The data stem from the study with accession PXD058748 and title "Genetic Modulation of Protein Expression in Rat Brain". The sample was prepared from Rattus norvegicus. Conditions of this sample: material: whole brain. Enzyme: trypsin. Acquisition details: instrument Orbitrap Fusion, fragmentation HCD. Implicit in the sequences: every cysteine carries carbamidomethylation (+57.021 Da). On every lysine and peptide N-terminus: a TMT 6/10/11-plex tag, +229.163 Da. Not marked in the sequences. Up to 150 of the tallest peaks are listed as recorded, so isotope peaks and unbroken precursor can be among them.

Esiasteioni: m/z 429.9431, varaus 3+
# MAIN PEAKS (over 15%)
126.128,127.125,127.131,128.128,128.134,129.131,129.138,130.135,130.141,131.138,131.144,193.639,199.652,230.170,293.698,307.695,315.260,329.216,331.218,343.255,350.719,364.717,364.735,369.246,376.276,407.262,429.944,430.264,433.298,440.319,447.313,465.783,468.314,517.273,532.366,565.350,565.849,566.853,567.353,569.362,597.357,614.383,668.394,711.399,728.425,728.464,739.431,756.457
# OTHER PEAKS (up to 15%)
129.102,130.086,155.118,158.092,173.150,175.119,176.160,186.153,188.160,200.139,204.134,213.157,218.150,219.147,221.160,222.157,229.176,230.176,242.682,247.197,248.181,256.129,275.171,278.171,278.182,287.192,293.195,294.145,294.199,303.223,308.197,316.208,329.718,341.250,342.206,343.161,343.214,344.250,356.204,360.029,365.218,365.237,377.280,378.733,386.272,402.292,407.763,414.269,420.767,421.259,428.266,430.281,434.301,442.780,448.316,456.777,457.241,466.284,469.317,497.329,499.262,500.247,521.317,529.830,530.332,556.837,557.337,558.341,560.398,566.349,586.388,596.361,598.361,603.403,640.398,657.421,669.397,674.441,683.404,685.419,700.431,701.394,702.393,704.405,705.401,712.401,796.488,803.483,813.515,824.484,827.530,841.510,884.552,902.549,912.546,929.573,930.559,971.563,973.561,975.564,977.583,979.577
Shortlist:
- RVEAAVGK (confidence 0.85)
- RVENIAK (confidence 0.10)
More than one sequence is compatible with the scan.
Modifications: only the fixed ones | Formula: C51[13C]8H104N14[15N]2O15 | Calculated mass: 1286.8076 Da | Mass error: -0.1 ppm | Share of listed intensity explained: 55% | Backbone bonds with an ion: 7 of 7 | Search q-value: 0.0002 | Protein match: Glutathione S-transferase theta-1 (Gstt1, Q01579) | Neutral mass: 1286.807 Da | Order taken from the database: none
Annotated peaks (top candidate): 126.128 reporter ion, 127.125 reporter ion, 127.131 reporter ion, 128.128 reporter ion, 128.134 reporter ion, 129.131 reporter ion, 129.138 reporter ion, 130.135 reporter ion, 130.141 reporter ion, 131.138 reporter ion, 131.144 reporter ion, 193.639 b1++, 230.170 intact tag, 307.695 b3++, 308.197 b3++ 13C, 343.214 b4++, 376.276 y1+, 377.280 y1+ 13C, 378.733 b5++, 386.272 b1+, 428.266 b6++, 429.944 precursor+++, 430.281 precursor+++ 13C, 433.298 y2+, 434.301 y2+ 13C, 456.777 b7++, 468.314 b2-NH3+, 469.317 b2-NH3+ 13C, 532.366 y3+, 586.388 a3+, 597.357 b3-NH3+, 598.361 b3-NH3+ 13C, 603.403 y4+, 614.383 b3+, 657.421 a4+, 668.394 b4-NH3+, 669.397 b4-NH3+ 13C, 674.441 y5+, 685.419 b4+, 728.464 a5+, 739.431 b5-NH3+, 756.457 b5+, 803.483 y6+, 884.552 a7+, 902.549 y7+, 912.546 b7+